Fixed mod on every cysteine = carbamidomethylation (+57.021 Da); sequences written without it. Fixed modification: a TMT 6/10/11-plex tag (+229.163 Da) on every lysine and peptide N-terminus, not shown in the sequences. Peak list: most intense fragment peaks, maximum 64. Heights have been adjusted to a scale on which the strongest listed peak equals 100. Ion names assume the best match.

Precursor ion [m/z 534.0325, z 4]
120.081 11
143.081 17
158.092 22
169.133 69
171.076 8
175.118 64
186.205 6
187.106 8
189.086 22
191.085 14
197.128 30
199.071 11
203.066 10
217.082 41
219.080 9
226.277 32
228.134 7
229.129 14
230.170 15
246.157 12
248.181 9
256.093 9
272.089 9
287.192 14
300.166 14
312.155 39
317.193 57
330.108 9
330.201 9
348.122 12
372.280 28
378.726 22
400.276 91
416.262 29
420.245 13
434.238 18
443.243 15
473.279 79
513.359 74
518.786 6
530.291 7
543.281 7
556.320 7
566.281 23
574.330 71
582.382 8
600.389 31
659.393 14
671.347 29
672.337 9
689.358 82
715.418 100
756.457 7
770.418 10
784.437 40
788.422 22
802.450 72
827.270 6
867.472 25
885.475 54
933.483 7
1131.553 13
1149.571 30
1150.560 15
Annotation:
internal AA 143.081
y1-NH3 158.092
internal VP-CO 169.133
y1 175.118
internal TD-CO 189.086
internal SM-CO 191.085
internal VP 197.128
internal TD-H2O 199.071
internal SD 203.066
internal TD 217.082
internal SM 219.080
internal GVA 228.134
y2-NH3 229.129
cleaved tag 230.170
y2 246.157
b1 287.192
y3-NH3 300.166
internal DVP 312.155
y3 317.193
internal MTD 348.122
a2 372.280
b2 400.276
y4 416.262
y9-H2O++ 434.238
y9++ 443.243
y5 473.279
b3 513.359
y6-H2O 556.320
y6 574.330
b4-H2O 582.382
b4 600.389
y7-H2O 671.347
y7-NH3 672.337
y7 689.358
b5 715.418
y8-H2O 770.418
b6-H2O 784.437
y8 788.422
b6 802.450
y9-H2O 867.472
y9 885.475
b7 933.483
b9-H2O 1131.553
b9 1149.571
Best hit: GLLSDSMTDVPVDTGVAAR
How sure: secure
PTMs: only the fixed ones
Elemental formula: C87[13C]4H154N23[15N]O32S
Cleavages seen: 17 of 18
Measured neutral mass: 2132.101 Da

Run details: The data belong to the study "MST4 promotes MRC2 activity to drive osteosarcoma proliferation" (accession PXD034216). The sample was prepared from Homo sapiens. Experimental condition: strain: SaOS-2; material: osteosarcoma cells; tmt mix: MST4 overexpression and empty vector control, three replicates each. The peptides result from digestion with trypsin. Run on Orbitrap Fusion, fragmented with HCD.